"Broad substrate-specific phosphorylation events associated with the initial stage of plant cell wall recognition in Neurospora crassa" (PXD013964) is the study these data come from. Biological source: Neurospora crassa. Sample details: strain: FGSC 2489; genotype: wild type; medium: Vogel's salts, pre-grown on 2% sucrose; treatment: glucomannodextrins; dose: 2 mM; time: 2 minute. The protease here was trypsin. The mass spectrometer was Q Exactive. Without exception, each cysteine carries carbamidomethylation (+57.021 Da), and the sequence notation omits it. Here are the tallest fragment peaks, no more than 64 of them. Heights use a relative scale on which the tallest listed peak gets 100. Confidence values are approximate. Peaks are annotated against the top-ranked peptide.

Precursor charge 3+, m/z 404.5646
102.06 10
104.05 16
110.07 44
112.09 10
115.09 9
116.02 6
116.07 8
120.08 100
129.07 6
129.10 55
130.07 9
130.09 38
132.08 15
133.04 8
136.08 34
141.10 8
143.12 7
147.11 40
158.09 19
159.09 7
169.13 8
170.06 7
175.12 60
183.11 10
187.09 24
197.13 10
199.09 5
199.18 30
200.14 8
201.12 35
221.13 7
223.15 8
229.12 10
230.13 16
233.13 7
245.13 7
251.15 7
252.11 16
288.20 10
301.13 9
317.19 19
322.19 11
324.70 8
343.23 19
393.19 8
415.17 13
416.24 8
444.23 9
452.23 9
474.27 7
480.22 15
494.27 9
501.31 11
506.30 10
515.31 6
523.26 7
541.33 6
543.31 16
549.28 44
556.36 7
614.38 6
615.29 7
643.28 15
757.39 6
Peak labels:
| m/z | ion |
|---|---|
| 147.11 | y1 |
| 343.23 | y3 |
| 506.30 | y4 |
| 322.19 | y5 2+ |
| 757.39 | y6 |
| 129.10 | y1-H2O |
| 130.09 | y1-NH3 |
| 199.18 | a2 |
| 415.17 | int NHY |
| 480.22 | int DINH |
| 110.07 | immonium H |
| 136.08 | immonium Y |
First choice: IIDINHYPVK
Conf.: almost certain, 99%
Mods: none
Precursor error: +0.8 ppm
Share of listed intensity explained: 31%
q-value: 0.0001
Source protein: Ribonucleoside-diphosphate reductase large chain (rnr-1, Q9UW15)
Species: Neurospora crassa
Measured neutral mass: 1210.672 Da
Stretches of unproven order: I1-I4, P8-V9